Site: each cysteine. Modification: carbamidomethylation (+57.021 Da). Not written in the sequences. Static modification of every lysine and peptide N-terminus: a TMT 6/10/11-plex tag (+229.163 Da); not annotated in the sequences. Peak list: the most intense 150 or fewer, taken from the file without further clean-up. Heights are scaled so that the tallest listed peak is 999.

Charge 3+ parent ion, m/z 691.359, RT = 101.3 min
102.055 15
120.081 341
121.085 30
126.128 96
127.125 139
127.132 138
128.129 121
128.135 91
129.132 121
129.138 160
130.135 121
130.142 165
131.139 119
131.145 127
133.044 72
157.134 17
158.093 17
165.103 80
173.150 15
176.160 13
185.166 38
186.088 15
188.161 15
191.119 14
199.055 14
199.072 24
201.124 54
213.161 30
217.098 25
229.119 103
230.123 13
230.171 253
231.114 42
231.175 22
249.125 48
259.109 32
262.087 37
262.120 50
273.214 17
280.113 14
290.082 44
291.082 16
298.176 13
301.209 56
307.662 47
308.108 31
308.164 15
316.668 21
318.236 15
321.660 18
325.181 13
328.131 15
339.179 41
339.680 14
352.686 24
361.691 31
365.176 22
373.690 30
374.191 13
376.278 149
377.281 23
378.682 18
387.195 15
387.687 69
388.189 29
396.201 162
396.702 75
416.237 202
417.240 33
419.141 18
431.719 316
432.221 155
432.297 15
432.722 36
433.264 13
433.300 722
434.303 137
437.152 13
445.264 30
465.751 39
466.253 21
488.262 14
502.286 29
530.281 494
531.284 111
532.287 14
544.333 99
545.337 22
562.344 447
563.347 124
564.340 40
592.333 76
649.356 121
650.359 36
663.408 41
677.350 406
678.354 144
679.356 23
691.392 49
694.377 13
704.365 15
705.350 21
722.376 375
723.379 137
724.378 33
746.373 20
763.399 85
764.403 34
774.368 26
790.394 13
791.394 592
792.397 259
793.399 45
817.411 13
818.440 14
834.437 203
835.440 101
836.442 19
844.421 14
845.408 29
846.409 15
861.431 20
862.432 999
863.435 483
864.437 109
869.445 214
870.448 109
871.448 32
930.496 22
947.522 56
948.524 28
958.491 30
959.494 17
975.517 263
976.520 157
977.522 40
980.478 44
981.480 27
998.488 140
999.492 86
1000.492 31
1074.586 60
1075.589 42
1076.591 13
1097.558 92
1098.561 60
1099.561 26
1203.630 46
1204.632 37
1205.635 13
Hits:
#1 ADNFNAIVEFCEGK (99%)
Molecular formula: C86[13C]8H144N20[15N]2O28S; Cleavages seen: 13 of 13; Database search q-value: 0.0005; Neutral mass: 2071.055 Da; Residues whose order the peaks leave open: none
Assignments: b6 (862.432); y2 (433.300); b5 (791.394); b3 (530.281); b6 iso1 (863.435); y3 (562.344); b4 (677.350); y4 (722.376); immonium F (120.081); b7 (975.517); b5 iso1 (792.397); intact tag (230.171); y5 (869.445); a6 (834.437); b2 (416.237); reporter (130.142); reporter (129.138); b7 iso1 (976.520); y1 (376.278); b4 iso1 (678.354); y6 (998.488); reporter (127.125); reporter (127.132); y2 iso1 (434.303); y4 iso1 (723.379); reporter (131.145); y3 iso1 (563.347); a4 (649.356); reporter (129.132); reporter (128.129); reporter (130.135); reporter (131.139); b3 iso1 (531.284); b6 iso2 (864.437); y5 iso1 (870.448); internal VE (229.119); a6 iso1 (835.440); y3-H2O (544.333); reporter (126.128); y7 (1097.558); reporter (128.135); y6 iso1 (999.492); a5 (763.399); immonium C(cam) (133.044); y7 iso1 (1098.561); b8 (1074.586); b1 (301.209); a7 (947.522); internal VE-CO (201.124); internal NF (262.120); b9 (1203.630); b5 iso2 (793.399); y6-H2O (980.478); internal CE (290.082); b8 iso1 (1075.589); b7 iso2 (977.522); internal IV-CO (185.166); internal CE-CO (262.087); b9 iso1 (1204.632); a4 iso1 (650.359); a5 iso1 (764.403); y4 iso2 (724.378); b2 iso1 (417.240); y5 iso2 (871.448); y4²⁺ (361.691); y6 iso2 (1000.492); internal FC (308.108); internal IV (213.161); b7-NH3 (958.491); immonium F iso1 (121.085); b6-NH3 (845.408); a3 (502.286); a7 iso1 (948.524); y6-H2O iso1 (981.480); b5-NH3 (774.368); y7 iso2 (1099.561); y4-H2O²⁺ (352.686); b4 iso2 (679.356); y1 iso1 (377.281); intact tag iso1 (231.175); y3-H2O iso1 (545.337); y4-NH3 (705.350); a6 iso2 (836.442); internal EFC-H2O (419.141); a1 (273.214); internal NA-CO (158.093); b7-NH3 iso1 (959.494); y4-H2O (704.365); internal NA (186.088); immonium E (102.055); b6-NH3 iso1 (846.409); internal FC-CO (280.113); b3 iso2 (532.287); b6-H2O (844.421); internal EFC (437.152); b8 iso2 (1076.591); internal VE iso1 (230.123); b9 iso2 (1205.635)

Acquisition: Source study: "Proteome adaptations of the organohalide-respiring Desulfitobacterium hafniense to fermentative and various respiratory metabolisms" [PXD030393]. Material from Desulfitobacterium hafniense DCB-2 was analysed. Sample conditions: strain: DCB-2; material: cells; extract: OFF-Gel peptide fraction; fraction: 01. Peptides were generated by digestion with trypsin. Precursors were fragmented using HCD; instrument: Orbitrap Fusion Lumos.